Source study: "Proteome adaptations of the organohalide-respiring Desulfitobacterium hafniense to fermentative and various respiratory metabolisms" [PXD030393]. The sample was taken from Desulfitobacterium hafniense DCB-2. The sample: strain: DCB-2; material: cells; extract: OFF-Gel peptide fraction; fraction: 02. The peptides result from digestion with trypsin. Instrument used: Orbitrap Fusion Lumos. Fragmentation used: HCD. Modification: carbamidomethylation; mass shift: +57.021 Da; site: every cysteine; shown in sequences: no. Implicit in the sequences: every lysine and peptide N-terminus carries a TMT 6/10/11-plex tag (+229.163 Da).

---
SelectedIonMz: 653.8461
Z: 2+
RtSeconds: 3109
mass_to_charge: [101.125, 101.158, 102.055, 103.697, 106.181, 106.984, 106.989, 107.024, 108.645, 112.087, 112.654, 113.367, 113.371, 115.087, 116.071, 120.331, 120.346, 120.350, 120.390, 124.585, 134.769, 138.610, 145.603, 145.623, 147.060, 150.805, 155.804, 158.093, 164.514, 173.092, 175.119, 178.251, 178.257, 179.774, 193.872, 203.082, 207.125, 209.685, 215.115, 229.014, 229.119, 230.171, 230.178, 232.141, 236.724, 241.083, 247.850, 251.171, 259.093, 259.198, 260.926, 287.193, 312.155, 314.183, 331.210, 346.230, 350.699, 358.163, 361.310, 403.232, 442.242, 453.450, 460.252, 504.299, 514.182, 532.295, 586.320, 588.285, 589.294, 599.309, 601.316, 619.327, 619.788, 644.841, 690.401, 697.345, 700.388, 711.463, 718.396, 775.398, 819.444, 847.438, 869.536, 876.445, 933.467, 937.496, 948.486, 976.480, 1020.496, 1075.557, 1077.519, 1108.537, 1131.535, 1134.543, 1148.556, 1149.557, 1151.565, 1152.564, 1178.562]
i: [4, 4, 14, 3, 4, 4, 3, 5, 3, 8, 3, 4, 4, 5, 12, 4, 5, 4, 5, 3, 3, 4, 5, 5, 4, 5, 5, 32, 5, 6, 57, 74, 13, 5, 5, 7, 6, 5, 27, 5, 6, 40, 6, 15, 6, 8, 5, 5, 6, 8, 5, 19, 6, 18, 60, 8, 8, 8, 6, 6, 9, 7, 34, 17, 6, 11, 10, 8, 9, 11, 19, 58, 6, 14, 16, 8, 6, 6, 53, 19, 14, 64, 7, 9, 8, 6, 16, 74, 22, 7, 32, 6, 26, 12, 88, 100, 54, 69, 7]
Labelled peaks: [(976.480, "b8"), (847.438, "b7"), (331.210, "y3"), (619.327, "b5"), (175.119, "y1"), (718.396, "b6"), (230.171, "intact tag"), (460.252, "y4"), (158.093, "y1-NH3"), (215.115, "y2-NH3"), (1020.496, "y10"), (287.193, "b1"), (601.316, "b5-H2O"), (775.398, "y7"), (314.183, "y3-NH3"), (504.299, "a4"), (948.486, "a8"), (690.401, "a6"), (232.141, "y2"), (644.841, "parent-H2O^2"), (819.444, "a7"), (102.055, "imm(E)"), (532.295, "b4"), (589.294, "y5"), (442.242, "y4-H2O"), (876.445, "y8"), (112.087, "imm(R-NH3)"), (358.163, "int VQ(+0.98)E"), (241.083, "int Q(+0.98)E-H2O"), (933.467, "y9"), (259.198, "a1"), (346.230, "a2"), (1075.557, "b9"), (229.119, "int VQ(+0.98)"), (700.388, "b6-H2O"), (259.093, "int Q(+0.98)E")]
Peptide candidates: {"GSGTSVQ(+0.98)EVGR": "99%"}
Modifications: deamidation on Q7; Intensity explained: 52%; Bond coverage: 10 of 10; Taxon: Desulfitobacterium hafniense; Measured neutral mass: 1305.678 Da